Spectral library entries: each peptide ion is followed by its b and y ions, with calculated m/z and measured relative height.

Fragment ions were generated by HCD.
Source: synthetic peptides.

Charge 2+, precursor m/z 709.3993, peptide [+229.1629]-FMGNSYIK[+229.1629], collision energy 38
376.276;1000 y1+
377.239;810 b1+
489.360;410 y2+
508.279;350 b2+
565.301;160 b3+
652.423;220 y3+
679.344;290 b4+
739.455;220 y4+
766.376;370 b5+
853.498;80 y5+
910.520;310 y6+
929.439;410 b6+
1041.560;300 y7+
1042.523;290 b7+

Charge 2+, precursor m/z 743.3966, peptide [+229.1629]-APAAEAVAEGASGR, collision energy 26
175.119;60 y1+
232.140;10 y2+
301.207;1000 b1+
319.172;10 y3+
398.260;10 b2+
447.231;240 y5+
469.297;40 b3+
540.334;60 b4+
576.274;20 y6+
593.297;130 y13++
647.311;70 y7+
669.377;110 b5+
740.414;60 b6+
746.379;40 y8+
817.416;130 y9+
839.482;110 b7+
910.520;60 b8+
946.459;50 y10+
1017.496;50 y11+
1039.562;150 b9+
1088.533;30 y12+
1096.584;20 b10+
1185.586;980 y13+
1254.653;20 b12+
1311.674;30 b13+

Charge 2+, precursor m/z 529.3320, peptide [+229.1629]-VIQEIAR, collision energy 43
175.119;1000 y1+
246.156;110 y2+
329.239;460 b1+
359.240;220 y3+
442.323;280 b2+
488.283;40 y4+
570.381;260 b3+
616.341;50 y5+
699.424;380 b4+
729.425;140 y6+
812.508;50 b5+

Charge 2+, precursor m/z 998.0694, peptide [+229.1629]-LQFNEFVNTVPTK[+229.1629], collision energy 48
343.254;1000 b1+
376.276;500 y1+
471.313;750 b2+
477.323;160 y2+
574.376;530 y3+
618.381;200 b3+
673.445;30 y4+
732.424;270 b4+
861.467;390 b5+
1008.535;140 b6+
1107.604;30 b7+
1221.646;40 b8+

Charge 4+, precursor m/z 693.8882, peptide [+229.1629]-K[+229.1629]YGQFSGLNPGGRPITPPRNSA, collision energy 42
177.087;90 y2+
294.218;220 b1++
375.749;110 b2++
389.219;30 y11+++
404.260;230 b3++
447.231;50 y4+
468.289;450 b4++
541.824;270 b5++
544.284;90 y5+
585.340;360 b6++
587.428;180 b1+
607.677;140 b13+++
613.850;1000 b7++
641.337;550 y6+
660.363;140 y13++
670.392;310 b8++
677.723;40 b15+++
711.405;120 b16+++
717.384;70 y14++
727.414;520 b9++
742.384;190 y7+
802.437;100 y16++
804.451;40 b11++
807.513;40 b3+
832.962;60 b12++
845.953;140 y17++
855.468;80 y8+
919.487;70 y18++
952.521;690 y9+
1012.027;60 y20++
1093.559;70 y21++
1453.820;40 b9+

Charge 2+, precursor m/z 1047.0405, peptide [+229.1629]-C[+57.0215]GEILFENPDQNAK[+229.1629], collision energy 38
376.276;440 y1+
390.201;270 b1+
447.222;130 b2+
447.313;270 y2+
561.356;190 y3+
576.265;1000 b3+
689.349;450 b4+
802.433;420 b5+
804.441;80 y5+
901.494;280 y6+
949.501;160 b6+
1015.537;80 y7+
1078.544;140 b7+
1144.580;50 y8+
1192.587;90 b8+
1291.648;40 y9+